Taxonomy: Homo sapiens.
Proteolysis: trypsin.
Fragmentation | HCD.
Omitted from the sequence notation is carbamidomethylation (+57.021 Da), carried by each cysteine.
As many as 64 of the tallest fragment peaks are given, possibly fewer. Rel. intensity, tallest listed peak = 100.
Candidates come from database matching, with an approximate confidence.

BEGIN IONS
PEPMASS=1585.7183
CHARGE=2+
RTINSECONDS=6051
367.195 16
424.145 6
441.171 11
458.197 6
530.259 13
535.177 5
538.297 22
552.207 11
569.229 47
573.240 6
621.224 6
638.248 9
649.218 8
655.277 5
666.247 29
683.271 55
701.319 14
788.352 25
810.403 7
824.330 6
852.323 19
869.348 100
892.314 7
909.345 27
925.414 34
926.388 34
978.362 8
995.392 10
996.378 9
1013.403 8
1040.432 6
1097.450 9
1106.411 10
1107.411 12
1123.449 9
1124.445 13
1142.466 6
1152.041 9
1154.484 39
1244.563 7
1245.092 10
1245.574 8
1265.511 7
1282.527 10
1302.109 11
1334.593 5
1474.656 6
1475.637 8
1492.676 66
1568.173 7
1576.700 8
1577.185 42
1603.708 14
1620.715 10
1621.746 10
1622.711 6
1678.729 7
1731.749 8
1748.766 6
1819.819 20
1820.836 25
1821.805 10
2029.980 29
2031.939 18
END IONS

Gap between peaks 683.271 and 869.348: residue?
Difference 186.077, in line with tryptophan (W) (residue mass 186.079).

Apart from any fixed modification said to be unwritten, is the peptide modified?
Yes. Reportable: cyclisation to pyroglutamate on the N-terminus.

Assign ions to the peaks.
| m/z | ion |
|---|---|
| 869.35 | b7 |
| 1492.68 | y14 |
| 683.27 | b6 |
| 569.23 | b5 |
| 1577.19 | precursor-NH3++ |
| 1154.48 | y11 |
| 926.39 | b8 |
| 925.41 | y8 |
| 666.25 | b6-NH3 |
| 2029.98 | y19 |
| 909.35 | b8-NH3 |
| 788.35 | y7 |
| 1820.84 | y17 isotope |
| 538.30 | PIAQQ internal |
| 1819.82 | y17 |
| 852.32 | b7-NH3 |
| 367.20 | y3 |
| 701.32 | y6 |
| 1603.71 | y15-NH3 |
| 530.26 | y4 |
| 1124.45 | b10-NH3 |
| 441.17 | b4 |
| 552.21 | b5-NH3 |
| 995.39 | b9-H2O |
| 1282.53 | y12 |
| 1620.72 | y15 |
| 996.38 | b9-NH3 |
| 1123.45 | b10-H2O |
| 1097.45 | y10 |
| 1475.64 | y14-NH3 |
| 1013.40 | b9 |
| 1576.70 | precursor-H2O++ |
| 1731.75 | y16-NH3 |
| 1244.56 | y23++ |
| 1265.51 | y12-NH3 |
| 1678.73 | b15 |
| 1040.43 | y9 |
| 1748.77 | y16 |
| 1474.66 | y14-H2O |
| 458.20 | TNNQ internal |
| 424.15 | b4-NH3 |
| 655.28 | a6 |
| 1334.59 | b12-NH3 |

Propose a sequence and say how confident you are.
[-17.0265]-QTNNQNWGSQPIAQQPLQGGDHSGNYGYK
Match confidence: firm